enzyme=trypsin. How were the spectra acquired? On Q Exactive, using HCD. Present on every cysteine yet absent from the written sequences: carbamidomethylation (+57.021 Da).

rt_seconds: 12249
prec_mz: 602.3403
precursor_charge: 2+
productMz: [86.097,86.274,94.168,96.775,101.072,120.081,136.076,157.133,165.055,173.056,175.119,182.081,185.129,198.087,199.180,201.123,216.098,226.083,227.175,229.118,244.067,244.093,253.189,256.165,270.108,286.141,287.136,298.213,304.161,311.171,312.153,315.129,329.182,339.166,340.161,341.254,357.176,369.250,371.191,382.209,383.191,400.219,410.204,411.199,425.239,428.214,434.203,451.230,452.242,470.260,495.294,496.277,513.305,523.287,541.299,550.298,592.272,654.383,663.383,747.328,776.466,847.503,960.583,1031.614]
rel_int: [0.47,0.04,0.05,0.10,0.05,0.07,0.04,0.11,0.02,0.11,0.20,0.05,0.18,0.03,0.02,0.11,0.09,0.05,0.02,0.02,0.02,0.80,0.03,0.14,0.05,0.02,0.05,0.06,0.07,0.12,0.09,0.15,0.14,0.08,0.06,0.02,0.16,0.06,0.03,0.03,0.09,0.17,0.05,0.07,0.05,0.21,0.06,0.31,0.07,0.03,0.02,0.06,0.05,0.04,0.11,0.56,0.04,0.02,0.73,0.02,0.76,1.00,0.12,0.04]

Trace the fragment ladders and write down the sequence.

The precursor has m/z 602.3403 and charge 2+, which gives a neutral mass of 1202.666 Da.

The y-ion series, read from the C-terminus, with a start of 19.018 (water plus a proton):
y1 175.119: +156.101 = R
y2 304.161: +129.042 = E
y3 451.230: +147.069 = F
y4 550.298: +99.068 = V
y5 663.383: +113.085 = L/I
y6 776.466: +113.083 = L/I
y7 847.503: +71.037 = A
y8 960.583: +113.080 = L/I
y9 1031.614: +71.031 = A
What remains between the final y ion and the whole peptide (MH+)? 172.06 = a gap (could be D + G, in either order)

b-ion series, N-terminus onward, starting at 1.007 (a proton):
b2 173.056: +172.049 = a gap (could be D + G, in either order)
b3 244.093: +71.037 = A
b4 357.176: +113.083 = L/I
b5 428.214: +71.038 = A
b6 541.299: +113.085 = L/I
b7 654.383: +113.084 = L/I

So far the sequence reads [172.049 Da]ALALLVFER, with masses in place of the unread parts. Any L could be I.

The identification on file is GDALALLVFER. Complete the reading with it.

172.049: GD, 172.048 by calculation
Whole peptide: calculated 1202.666 Da, measured 1202.666.

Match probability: 0.99
Peaks accounted for: [(86.097, "Imm-L/I"), (120.081, "Imm-F"), (157.133, "int. AL-CO"), (173.056, "b2"), (175.119, "y1"), (185.129, "int. AL"), (199.180, "int. LL-CO"), (216.098, "a3"), (226.083, "b3-H2O"), (227.175, "int. LL"), (244.093, "b3"), (256.165, "int. ALA"), (287.136, "y2-NH3"), (298.213, "int. LAL"), (304.161, "y2"), (329.182, "a4"), (339.166, "b4-H2O"), (357.176, "b4"), (369.250, "int. ALAL"), (371.191, "int. DALA"), (400.219, "a5"), (410.204, "b5-H2O"), (428.214, "b5"), (434.203, "y3-NH3"), (451.230, "y3"), (513.305, "a6"), (523.287, "b6-H2O"), (541.299, "b6"), (550.298, "y4"), (654.383, "b7"), (663.383, "y5"), (776.466, "y6"), (847.503, "y7"), (960.583, "y8"), (1031.614, "y9")]